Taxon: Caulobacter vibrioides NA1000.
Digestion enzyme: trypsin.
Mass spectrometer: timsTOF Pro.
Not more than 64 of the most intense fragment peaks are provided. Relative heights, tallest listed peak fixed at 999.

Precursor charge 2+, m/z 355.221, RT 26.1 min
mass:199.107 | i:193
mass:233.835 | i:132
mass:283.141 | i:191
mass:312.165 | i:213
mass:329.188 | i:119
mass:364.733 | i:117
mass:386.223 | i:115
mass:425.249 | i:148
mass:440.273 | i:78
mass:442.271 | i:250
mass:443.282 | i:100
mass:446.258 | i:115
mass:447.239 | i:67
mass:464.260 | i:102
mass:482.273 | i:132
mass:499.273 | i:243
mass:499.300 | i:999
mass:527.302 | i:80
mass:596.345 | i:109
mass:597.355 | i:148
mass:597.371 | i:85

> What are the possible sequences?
{"LPGLGPR": 0.98}

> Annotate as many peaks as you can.
329.188 [y3], 442.271 [y4], 499.300 [y5], 596.345 [y6], 312.165 [y3-NH3], 425.249 [y4-NH3], 482.273 [y5-NH3]

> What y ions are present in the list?
y3, y4, y5 and y6.